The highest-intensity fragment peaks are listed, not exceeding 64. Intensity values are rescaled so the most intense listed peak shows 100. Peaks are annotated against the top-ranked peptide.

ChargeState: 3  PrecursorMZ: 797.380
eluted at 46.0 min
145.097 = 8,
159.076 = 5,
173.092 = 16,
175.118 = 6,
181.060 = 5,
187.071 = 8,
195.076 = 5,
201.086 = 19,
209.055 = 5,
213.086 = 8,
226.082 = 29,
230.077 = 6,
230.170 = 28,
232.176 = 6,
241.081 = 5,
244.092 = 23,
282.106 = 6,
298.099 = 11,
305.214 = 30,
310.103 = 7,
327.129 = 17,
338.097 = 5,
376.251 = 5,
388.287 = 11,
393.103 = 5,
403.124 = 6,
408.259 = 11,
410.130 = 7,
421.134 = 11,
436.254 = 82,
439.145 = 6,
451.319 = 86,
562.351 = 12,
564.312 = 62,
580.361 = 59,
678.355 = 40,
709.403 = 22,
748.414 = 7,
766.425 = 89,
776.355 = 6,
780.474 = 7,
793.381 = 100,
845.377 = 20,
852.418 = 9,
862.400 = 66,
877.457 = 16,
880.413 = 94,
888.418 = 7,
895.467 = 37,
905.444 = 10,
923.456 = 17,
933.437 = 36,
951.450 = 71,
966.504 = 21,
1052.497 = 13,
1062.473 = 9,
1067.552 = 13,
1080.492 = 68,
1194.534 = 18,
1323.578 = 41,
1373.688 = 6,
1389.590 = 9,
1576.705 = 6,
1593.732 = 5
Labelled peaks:
ion	m/z
y(1)	451.32
y(2)	580.36
y(3)	709.40
y(4)	766.43
y(5)	895.47
y(6)	966.50
y(7)	1067.55
b(1)	436.25
b(2)	564.31
b(3)	678.36
b(4)	793.38
b(5)	880.41
b(6)	951.45
b(7)	1080.49
b(8)	1194.53
b(9)	1323.58
y(2)-H2O	562.35
y(4)-H2O	748.41
y(5)-H2O	877.46
b(4)-NH3	776.36
b(5)-H2O	862.40
b(6)-H2O	933.44
b(7)-H2O	1062.47
a(1)	408.26
a(5)	852.42
a(6)	923.46
a(7)	1052.50
internal TA-CO	145.10
internal SA	159.08
internal TA	173.09
internal EG	187.07
internal AE	201.09
internal EN-H2O	226.08
internal ND	230.08
internal EN	244.09
intact tag	305.21
First choice: [TMTpro]-MQNDSAENETAEGEEK[TMTpro]
ID confidence: almost certain
Competing matches: none close
Elemental formula: C84[13C]14H158N22[15N]4O40S
Cleavages seen: 15 of 15
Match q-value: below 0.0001
From protein: Caldesmon 1 (Cald1, E9QA15)
Position in protein: 137-152
Order not shown by the fragments: none

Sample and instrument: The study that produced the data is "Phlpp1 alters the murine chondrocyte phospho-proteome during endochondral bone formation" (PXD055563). Sample species: Mus musculus. The peptides result from digestion with trypsin. Instrument for these spectra: Orbitrap Fusion Lumos.